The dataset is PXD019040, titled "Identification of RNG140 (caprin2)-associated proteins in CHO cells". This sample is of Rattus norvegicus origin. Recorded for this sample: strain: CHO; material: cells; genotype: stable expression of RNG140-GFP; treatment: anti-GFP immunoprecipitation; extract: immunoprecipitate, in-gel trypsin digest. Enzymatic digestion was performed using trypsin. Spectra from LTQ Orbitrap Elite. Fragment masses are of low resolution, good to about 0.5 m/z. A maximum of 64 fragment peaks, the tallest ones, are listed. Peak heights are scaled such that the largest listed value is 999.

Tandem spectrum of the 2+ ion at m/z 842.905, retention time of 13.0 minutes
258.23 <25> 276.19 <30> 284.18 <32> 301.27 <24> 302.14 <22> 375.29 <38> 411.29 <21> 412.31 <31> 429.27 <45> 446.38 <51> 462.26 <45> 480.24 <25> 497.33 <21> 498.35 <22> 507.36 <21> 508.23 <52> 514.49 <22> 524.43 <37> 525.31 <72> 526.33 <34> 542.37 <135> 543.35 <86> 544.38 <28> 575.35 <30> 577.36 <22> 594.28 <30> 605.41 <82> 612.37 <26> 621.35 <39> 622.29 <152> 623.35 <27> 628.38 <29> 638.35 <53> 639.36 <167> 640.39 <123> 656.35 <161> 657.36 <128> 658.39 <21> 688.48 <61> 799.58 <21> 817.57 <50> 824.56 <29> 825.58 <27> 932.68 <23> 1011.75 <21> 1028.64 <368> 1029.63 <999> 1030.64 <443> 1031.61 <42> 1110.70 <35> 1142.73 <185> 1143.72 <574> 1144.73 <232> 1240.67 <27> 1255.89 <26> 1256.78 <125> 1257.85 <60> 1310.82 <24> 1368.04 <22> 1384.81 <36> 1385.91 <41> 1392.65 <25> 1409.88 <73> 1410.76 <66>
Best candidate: NGEQLNPDQ[Deamidated]LEAVEK (very likely, 95%)
Modifications: deamidation on Q9
Calculated monoisotopic mass: 1683.7952 Da
Matched intensity: 68%
Bonds covered: 11 of 14
Taxon: Rattus norvegicus
Observed mass: 1683.795 Da
Order not shown by the fragments: N1-E3, E14-K15
Ions assigned:
258.23 y2-H2O
276.19 y2
284.18 b3-NH3
301.27 b3
375.29 y3
411.29 b4-H2O
412.31 b4-NH3
429.27 b4
446.38 y4
524.43 b5-H2O
525.31 b5-NH3
542.37 b5
575.35 y5
628.38 a6
638.35 b6-H2O
639.36 b6-NH3
656.35 b6
688.48 y6
799.58 y7-H2O
817.57 y7
932.68 y8
1029.63 y9
1030.64 y9 iso1
1110.70 b10
1143.72 y10
1144.73 y10 iso1
1256.78 y11
1257.85 y11 iso1
1310.82 b12
1384.81 y12
1392.65 b13-NH3
1409.88 b13
1410.76 b13 iso1